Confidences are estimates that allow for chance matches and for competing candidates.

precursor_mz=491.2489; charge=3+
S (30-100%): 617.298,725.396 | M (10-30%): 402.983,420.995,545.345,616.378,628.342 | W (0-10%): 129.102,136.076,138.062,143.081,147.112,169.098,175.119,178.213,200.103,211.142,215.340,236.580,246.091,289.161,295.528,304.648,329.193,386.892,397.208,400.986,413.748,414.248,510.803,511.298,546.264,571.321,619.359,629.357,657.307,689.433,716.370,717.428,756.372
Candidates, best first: {"MNPSINVVAQENR": 0.99}
Molecular formula: C60H102N20O21S; Theoretical neutral mass: 1470.7249 Da; Precursor mass error: -0.0 ppm; Share of listed intensity explained: 22%; Bond coverage: 7 of 12; Protein match: E1 ubiquitin-activating enzyme (LOC113501820, A0A7E5WEQ8); Position in protein: 528-540; Protein's organism: Trichoplusia ni; Neutral mass: 1470.725 Da; Order not shown by the fragments: M1-N2, P3-N6, Q10-E11
Assigned peaks: [(617.298, "y5"), (716.370, "y6"), (546.264, "y4"), (657.307, "b6"), (246.091, "b2"), (175.119, "y1"), (289.161, "y2"), (756.372, "b7")]

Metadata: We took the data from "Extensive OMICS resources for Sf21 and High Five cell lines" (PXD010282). Species in the dataset: Spodoptera frugiperda and Trichoplusia ni. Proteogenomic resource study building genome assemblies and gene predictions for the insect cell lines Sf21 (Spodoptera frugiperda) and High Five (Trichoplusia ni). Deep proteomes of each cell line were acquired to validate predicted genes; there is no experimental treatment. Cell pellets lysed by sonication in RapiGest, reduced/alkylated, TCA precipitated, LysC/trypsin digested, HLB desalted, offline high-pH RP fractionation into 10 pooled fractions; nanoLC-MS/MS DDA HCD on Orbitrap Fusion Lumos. Recorded for this sample: strain: High Five; material: cells; extract: tryptic peptides, high pH reversed-phase prefractionated; method: MaxQuant Andromeda peak list, HCD FTMS. Proteins were proteolysed with trypsin. Charge deconvolution was applied to those fragments whose charge was readable.